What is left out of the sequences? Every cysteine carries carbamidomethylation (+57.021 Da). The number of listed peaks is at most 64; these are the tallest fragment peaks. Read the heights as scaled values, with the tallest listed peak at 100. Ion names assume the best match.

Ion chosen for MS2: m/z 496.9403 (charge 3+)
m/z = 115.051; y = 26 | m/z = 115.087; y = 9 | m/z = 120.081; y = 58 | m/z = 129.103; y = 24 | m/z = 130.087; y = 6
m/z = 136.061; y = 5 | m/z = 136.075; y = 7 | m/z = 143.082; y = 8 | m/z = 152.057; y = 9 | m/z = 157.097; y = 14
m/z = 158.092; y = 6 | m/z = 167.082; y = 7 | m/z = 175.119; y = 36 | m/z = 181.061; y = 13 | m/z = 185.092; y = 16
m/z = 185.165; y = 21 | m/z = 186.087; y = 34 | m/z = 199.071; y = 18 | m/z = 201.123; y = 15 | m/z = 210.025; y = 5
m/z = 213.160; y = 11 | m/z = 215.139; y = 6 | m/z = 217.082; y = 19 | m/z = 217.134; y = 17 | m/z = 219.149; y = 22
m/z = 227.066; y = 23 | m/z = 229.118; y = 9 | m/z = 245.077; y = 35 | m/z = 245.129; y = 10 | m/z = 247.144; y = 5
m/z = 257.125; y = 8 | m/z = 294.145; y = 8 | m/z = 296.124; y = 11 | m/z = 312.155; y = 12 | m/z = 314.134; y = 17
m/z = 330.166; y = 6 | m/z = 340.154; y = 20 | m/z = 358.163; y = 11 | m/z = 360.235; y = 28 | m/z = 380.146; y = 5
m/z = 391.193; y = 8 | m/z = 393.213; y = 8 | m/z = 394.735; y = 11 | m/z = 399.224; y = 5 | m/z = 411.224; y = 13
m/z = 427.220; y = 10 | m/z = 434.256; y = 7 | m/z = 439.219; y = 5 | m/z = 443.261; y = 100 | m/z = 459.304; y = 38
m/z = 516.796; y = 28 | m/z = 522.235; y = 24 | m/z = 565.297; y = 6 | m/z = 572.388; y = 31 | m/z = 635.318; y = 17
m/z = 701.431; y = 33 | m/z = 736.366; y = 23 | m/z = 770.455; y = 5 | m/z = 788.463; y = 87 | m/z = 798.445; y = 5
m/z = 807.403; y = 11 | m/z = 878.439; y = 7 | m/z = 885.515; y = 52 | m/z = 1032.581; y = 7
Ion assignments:
175.119: y1
360.235: y3
459.304: y4
572.388: y5
701.431: y6
788.463: y7
394.735: y7^2
885.515: y8
443.261: y8^2
1032.581: y9
516.796: y9^2
245.077: b2
358.163: b3
158.092: y1-NH3
770.455: y7-H2O
434.256: y8-H2O^2
227.066: b2-H2O
340.154: b3-H2O
439.219: b4-H2O
217.082: a2
330.166: a3
129.103: int(VG-CO)
157.097: int(VG)
167.082: int(PS-H2O)
185.092: int(PS)
185.165: int(LV-CO)
201.123: int(DL-CO)
213.160: int(LV)
217.134: int(FP-CO)
219.149: int(VF-CO)
229.118: int(DL)
245.129: int(FP)
247.144: int(VF)
296.124: int(PSE-H2O)
314.134: int(PSE)
399.224: int(EIVG)
427.220: int(PSEI)
120.081: Imm-F
Putative peptide: EDLVFPSEIVGKR - almost certain
PTMs: none
Elemental formula: C67H109N17O21
Error: +0.5 ppm
Share of listed intensity explained: 74%
Bond coverage: 10 of 12
Protein match: Small ribosomal subunit protein eS7 (RPS7, P62081)

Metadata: Taxonomy: Homo sapiens. The sample: material: lung tissue; clinical group: lung squamous cell carcinoma tumor; method: label-free LC-MS/MS, Q Exactive, basic reversed-phase fractionation; fraction: bRPLC fraction 05. The fragmentation method was HCD.